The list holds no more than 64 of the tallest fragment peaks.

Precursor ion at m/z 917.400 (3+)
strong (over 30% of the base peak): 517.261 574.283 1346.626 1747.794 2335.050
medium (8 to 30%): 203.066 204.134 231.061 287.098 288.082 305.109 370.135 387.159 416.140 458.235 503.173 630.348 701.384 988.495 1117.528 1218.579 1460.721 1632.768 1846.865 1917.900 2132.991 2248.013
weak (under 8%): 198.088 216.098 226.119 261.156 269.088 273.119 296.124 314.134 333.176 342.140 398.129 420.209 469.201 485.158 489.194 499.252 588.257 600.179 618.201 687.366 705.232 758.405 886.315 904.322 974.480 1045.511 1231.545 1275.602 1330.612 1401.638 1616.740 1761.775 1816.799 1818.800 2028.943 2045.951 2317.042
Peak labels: {"internal-QS-H2O": 198.088, "a2": 203.066, "y2": 204.134, "internal-QS": 216.098, "b2": 231.061, "internal-GQS": 273.119, "b3": 288.082, "internal-PSE-H2O": 296.124, "internal-PSE": 314.134, "y3": 333.176, "b4-H2O": 398.129, "b4": 416.140, "y4": 420.209, "b5-H2O": 485.158, "y5-H2O": 499.252, "b5": 503.173, "y5": 517.261, "b6": 618.201, "y6": 630.348, "y7": 701.384, "b7": 705.232, "b9-H2O": 886.315, "b9": 904.322, "y10": 988.495, "y11": 1117.528, "y12": 1218.579, "y14": 1460.721, "y16": 1632.768, "y17": 1747.794, "y18": 1846.865, "y19": 1917.900, "y20-NH3": 2028.943, "y20": 2045.951, "y21": 2132.991, "y22": 2248.013, "y23-H2O": 2317.042, "y23": 2335.050}
Best hit: DDGQSDSQAVDGDGK[Carbamidomethyl]TEASEALPSEGK
Probability: 40%
Next best: DDGQSDSQAVDGDGKTEASE[Carbamidomethyl]ALPSEGK, 25%; DDGQSDSQAVDGD[Carbamidomethyl]GKTEASEALPSEGK, 5%; none of these, 30%
The site of the modification is ambiguous.
Precursor neutral mass: 2749.178 Da

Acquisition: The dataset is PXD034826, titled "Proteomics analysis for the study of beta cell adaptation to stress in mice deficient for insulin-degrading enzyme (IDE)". Sampled organism(s): Mus musculus. Sample details: strain: NOD; material: pancreatic islets. Digestion: trypsin. Source instrument: timsTOF. Note that fragments of known charge are reported as if singly charged.